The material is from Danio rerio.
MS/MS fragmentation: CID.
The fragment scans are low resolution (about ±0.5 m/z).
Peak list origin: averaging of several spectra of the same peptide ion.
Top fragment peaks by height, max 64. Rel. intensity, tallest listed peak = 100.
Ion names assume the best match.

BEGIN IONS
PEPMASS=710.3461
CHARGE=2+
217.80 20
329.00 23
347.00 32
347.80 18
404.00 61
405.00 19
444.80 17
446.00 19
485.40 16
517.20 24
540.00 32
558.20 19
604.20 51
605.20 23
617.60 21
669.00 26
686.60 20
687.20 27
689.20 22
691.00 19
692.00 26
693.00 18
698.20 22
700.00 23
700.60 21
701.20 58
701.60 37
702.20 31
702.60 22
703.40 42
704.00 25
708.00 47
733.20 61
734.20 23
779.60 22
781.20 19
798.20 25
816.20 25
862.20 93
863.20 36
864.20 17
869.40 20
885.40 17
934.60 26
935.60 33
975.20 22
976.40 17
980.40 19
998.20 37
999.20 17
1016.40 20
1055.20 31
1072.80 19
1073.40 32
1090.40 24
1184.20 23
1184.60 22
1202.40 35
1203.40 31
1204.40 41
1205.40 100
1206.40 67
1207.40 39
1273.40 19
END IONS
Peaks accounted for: 1205.40 (y11) | 862.20 (y8) | 1206.40 (y11 isotope) | 404.00 (y4) | 733.20 (y7) | 701.20 (parent-H2O++) | 604.20 (y6) | 863.20 (y8 isotope) | 1202.40 (b11) | 1073.40 (b10) | 347.00 (y3) | 1203.40 (b11 isotope) | 687.20 (b6) | 798.20 (b7-H2O) | 816.20 (b7) | 1090.40 (y10) | 517.20 (y5) | 329.00 (y3-H2O) | 605.20 (y6 isotope) | 734.20 (y7 isotope) | 1016.40 (b9) | 1273.40 (b12) | 558.20 (b5) | 405.00 (y4 isotope)
Shortlist:
1) TIDDLEESLGEAK | 0.99
Chemical formula: C59H98N14O26 | Intensity explained: 48%